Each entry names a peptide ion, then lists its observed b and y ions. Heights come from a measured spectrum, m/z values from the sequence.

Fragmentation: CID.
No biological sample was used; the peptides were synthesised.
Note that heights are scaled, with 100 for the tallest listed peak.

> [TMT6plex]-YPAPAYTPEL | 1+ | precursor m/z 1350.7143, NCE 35
[393.234,7] <b1>
[459.245,3] <y4>
[490.286,3] <b2>
[561.323,23] <b3>
[658.376,1] <b4>
[729.413,23] <b5>
[790.398,22] <y7>
[861.435,2] <y8>
[892.477,53] <b6>
[958.488,49] <y9>
[993.524,100] <b7>
[1219.620,23] <b9>

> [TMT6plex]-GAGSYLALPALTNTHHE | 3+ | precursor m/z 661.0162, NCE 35
[285.119,3] <y2>
[319.138,1] <y5++>
[415.250,2] <b3>
[422.178,2] <y3>
[426.204,6] <y7++>
[461.723,2] <y8++>
[502.282,10] <b4>
[510.249,95] <y9++>
[523.226,4] <y4>
[566.791,19] <y10++>
[602.309,7] <y11++>
[637.269,17] <y5>
[665.346,30] <b5>
[738.317,20] <y6>
[740.383,6] <y13++>
[778.430,19] <b6>
[783.899,1] <y14++>
[812.410,2] <y15++>
[848.965,6] <b15++>
[849.467,75] <b7>
[851.401,16] <y7>
[917.494,2] <b16++>
[922.438,8] <y8>
[962.551,56] <b8>
[1019.490,100] <y9>
[1130.641,1] <b10>
[1132.575,3] <y10>
[1203.612,2] <y11>

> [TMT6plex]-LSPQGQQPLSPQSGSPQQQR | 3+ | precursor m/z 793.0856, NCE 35
[343.254,7] <b1>
[430.286,20] <b2>
[431.236,7] <y3>
[508.249,7] <y9++>
[556.776,60] <y10++>
[559.295,27] <y4>
[600.292,73] <y11++>
[655.398,20] <b4>
[656.347,47] <y5>
[656.834,27] <y12++>
[705.360,87] <y13++>
[712.419,13] <b5>
[743.379,47] <y6>
[769.390,27] <y14++>
[800.401,20] <y7>
[833.419,7] <y15++>
[840.478,40] <b6>
[861.930,27] <y16++>
[887.433,33] <y8>
[968.536,100] <b7>
[974.485,13] <y18++>
[1065.589,27] <b8>
[1112.544,53] <y10>
[1178.673,40] <b9>
[1199.576,13] <y11>
[1265.705,27] <b10>
[1409.713,13] <y13>

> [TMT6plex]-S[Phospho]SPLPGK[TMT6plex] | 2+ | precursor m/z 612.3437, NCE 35
[376.276,14] <y1>
[397.169,35] <b1>
[414.263,2] <y6++>
[433.297,6] <y2>
[484.201,14] <b2>
[530.350,100] <y3>
[581.253,11] <b3>
[643.434,14] <y4>
[694.337,42] <b4>
[740.487,100] <y5>
[791.390,3] <b5>
[827.519,75] <y6>
[848.412,3] <b6>

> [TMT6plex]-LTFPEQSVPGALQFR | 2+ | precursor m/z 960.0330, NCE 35
[343.254,14] <b1>
[444.302,24] <b2>
[450.246,2] <y3>
[563.330,17] <y4>
[591.370,35] <b3>
[634.367,2] <y5>
[688.423,1] <b4>
[691.389,3] <y6>
[788.441,69] <y7>
[817.466,15] <b5>
[887.510,8] <y8>
[945.524,7] <b6>
[974.542,12] <y9>
[1032.556,17] <b7>
[1102.600,19] <y10>
[1131.625,36] <b8>
[1231.643,5] <y11>
[1285.699,1] <b10>
[1328.696,100] <y12>
[1356.736,4] <b11>
[1469.820,3] <b12>
[1475.764,22] <y13>
[1576.812,32] <y14>
[1597.879,2] <b13>
[1744.947,4] <b14>

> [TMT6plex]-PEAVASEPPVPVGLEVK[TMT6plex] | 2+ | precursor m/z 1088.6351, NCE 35
[376.276,7] <y1>
[456.266,9] <b2>
[475.344,5] <y2>
[527.303,12] <b3>
[604.387,3] <y3>
[626.371,16] <b4>
[696.919,1] <y11++>
[697.408,16] <b5>
[774.492,8] <y5>
[775.953,2] <y13++>
[784.440,11] <b6>
[913.483,80] <b7>
[970.613,29] <y7>
[1010.536,6] <b8>
[1069.682,3] <y8>
[1166.735,5] <y9>
[1206.657,11] <b10>
[1263.787,100] <y10>
[1392.830,5] <y11>
[1402.778,3] <b12>
[1479.862,11] <y12>
[1550.899,12] <y13>
[1572.883,2] <b14>
[1649.968,2] <y14>
[1701.926,2] <b15>
[1721.005,2] <y15>
[1800.995,3] <b16>

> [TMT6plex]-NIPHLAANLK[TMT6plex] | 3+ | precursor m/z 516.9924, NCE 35
[344.213,3] <b1>
[489.360,49] <y2>
[546.840,5] <y8++>
[554.350,13] <b3>
[587.351,77] <b9++>
[603.403,97] <y3>
[674.440,95] <y4>
[691.409,56] <b4>
[745.477,100] <y5>
[804.493,3] <b5>
[858.561,15] <y6>

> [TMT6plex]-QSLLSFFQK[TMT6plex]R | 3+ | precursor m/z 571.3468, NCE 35
[175.119,7] <y1>
[330.721,6] <y3++>
[358.229,19] <b1>
[404.256,5] <y4++>
[445.261,16] <b2>
[521.306,9] <y6++>
[532.377,3] <y2>
[577.848,5] <y7++>
[634.390,9] <y8++>
[660.435,4] <y3>
[671.429,27] <b4>
[758.461,30] <b5>
[769.461,100] <b9++>
[807.504,6] <y4>
[905.529,14] <b6>
[954.572,3] <y5>
[1041.604,7] <y6>
[1052.598,5] <b7>
[1154.688,2] <y7>
[1180.656,4] <b8>
[1354.804,1] <y9>

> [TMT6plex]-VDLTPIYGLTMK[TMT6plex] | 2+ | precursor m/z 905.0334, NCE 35
[329.239,8] <b1>
[376.276,17] <y1>
[444.266,60] <b2>
[507.316,8] <y2>
[557.350,27] <b3>
[576.338,1] <y8++>
[608.364,12] <y3>
[626.862,2] <y9++>
[658.397,53] <b4>
[721.448,5] <y4>
[740.918,3] <y11++>
[755.450,2] <b5>
[778.469,27] <y5>
[868.534,18] <b6>
[941.533,19] <y6>
[1031.597,11] <b7>
[1054.617,4] <y7>
[1088.619,5] <b8>
[1151.670,100] <y8>
[1201.703,7] <b9>
[1252.717,19] <y9>
[1302.751,4] <b10>
[1365.801,26] <y10>
[1433.791,5] <b11>
[1480.828,11] <y11>

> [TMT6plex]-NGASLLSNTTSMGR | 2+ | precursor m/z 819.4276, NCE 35
[344.213,29] <b1>
[363.181,5] <y3>
[401.235,31] <b2>
[427.195,5] <y8++>
[450.213,14] <y4>
[472.272,52] <b3>
[540.279,2] <y10++>
[551.261,11] <y5>
[559.304,57] <b4>
[652.308,18] <y6>
[672.388,80] <b5>
[766.351,23] <y7>
[785.472,83] <b6>
[853.383,100] <y8>
[872.504,46] <b7>
[966.467,66] <y9>
[986.547,25] <b8>
[1079.551,37] <y10>
[1087.594,17] <b9>
[1166.583,75] <y11>
[1188.642,11] <b10>
[1237.620,15] <y12>
[1275.674,17] <b11>
[1294.642,45] <y13>
[1406.715,8] <b12>
[1463.736,23] <b13>

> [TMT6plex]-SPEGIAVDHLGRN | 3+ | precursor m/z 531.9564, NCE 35
[230.137,2] <y4++>
[289.162,3] <y2>
[298.667,42] <y5++>
[317.202,7] <b1>
[346.183,40] <y3>
[356.180,15] <y6++>
[405.714,20] <y7++>
[414.255,1] <b2>
[441.233,30] <y8++>
[459.267,42] <y4>
[497.775,3] <y9++>
[543.298,17] <b3>
[568.301,100] <b9++>
[596.326,44] <y5>
[600.319,85] <b4>
[624.843,39] <b10++>
[639.333,5] <y12++>
[653.354,8] <b11++>
[711.353,63] <y6>
[713.403,71] <b5>
[731.404,3] <b12++>
[784.440,63] <b6>
[810.422,24] <y7>
[881.459,15] <y8>
[883.509,16] <b7>
[998.536,33] <b8>

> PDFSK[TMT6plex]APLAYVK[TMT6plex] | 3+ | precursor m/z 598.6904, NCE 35
[213.087,9] <b2>
[355.226,4] <y4++>
[360.155,9] <b3>
[376.276,66] <y1>
[402.726,24] <b5++>
[438.245,65] <b6++>
[447.187,7] <b4>
[460.294,96] <y6++>
[475.344,84] <y2>
[486.771,26] <b7++>
[495.813,8] <y7++>
[543.313,92] <b8++>
[578.832,72] <b9++>
[638.407,96] <y3>
[660.363,91] <b10++>
[674.442,13] <y8++>
[709.445,100] <y4>
[717.958,20] <y9++>
[791.492,12] <y10++>
[804.445,11] <b5>
[822.529,11] <y5>
[849.006,3] <y11++>
[875.482,62] <b6>
[919.581,69] <y6>
[990.619,8] <y7>